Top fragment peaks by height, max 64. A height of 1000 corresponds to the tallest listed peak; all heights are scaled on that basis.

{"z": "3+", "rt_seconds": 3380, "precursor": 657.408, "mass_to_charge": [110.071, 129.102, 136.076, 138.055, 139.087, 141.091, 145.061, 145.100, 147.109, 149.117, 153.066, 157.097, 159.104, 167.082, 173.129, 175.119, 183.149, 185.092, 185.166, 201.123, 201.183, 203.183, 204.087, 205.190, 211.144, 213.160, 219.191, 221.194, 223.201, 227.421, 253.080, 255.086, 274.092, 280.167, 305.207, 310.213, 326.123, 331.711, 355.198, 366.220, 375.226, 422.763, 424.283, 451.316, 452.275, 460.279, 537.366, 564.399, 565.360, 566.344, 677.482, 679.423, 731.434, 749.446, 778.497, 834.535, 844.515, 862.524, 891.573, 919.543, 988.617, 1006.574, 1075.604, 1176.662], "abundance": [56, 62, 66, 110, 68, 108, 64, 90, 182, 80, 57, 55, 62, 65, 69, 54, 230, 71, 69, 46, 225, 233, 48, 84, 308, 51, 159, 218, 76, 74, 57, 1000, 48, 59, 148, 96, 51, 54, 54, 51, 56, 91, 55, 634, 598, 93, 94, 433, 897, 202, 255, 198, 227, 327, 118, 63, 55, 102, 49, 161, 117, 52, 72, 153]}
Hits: {"[+304.2054]-FLPSIGSSTVLLK[+304.2054]": 0.99}
Modifications: an iTRAQ 8-plex tag on the N-terminus and an iTRAQ 8-plex tag on K13
Calculated mass: 1969.2073 Da
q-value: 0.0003
Measured neutral mass: 1969.202 Da
Residues the ladder does not order: P3-S4, S8-V10
Fragment assignments: 145.061 internal GS, 157.097 internal PS-CO, 167.082 internal PS-H2O, 183.149 internal LP-CO, 185.092 internal PS, 201.123 internal SI, 211.144 internal LP, 424.283 a1, 451.316 y1, 452.275 b1, 537.366 a2, 564.399 y2, 565.360 b2, 677.482 y3, 731.434 b4-H2O, 749.446 b4, 834.535 a5, 844.515 b5-H2O, 862.524 b5, 919.543 b6, 1006.574 b7, 1075.604 b8-H2O, 1176.662 b9-H2O

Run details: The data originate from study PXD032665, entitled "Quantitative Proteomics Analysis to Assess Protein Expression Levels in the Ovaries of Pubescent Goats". The sample originates from Capra hircus. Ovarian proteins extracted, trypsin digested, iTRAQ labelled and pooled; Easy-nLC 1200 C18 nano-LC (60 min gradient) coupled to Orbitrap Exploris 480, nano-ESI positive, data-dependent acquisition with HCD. Peptides were generated by digestion with trypsin.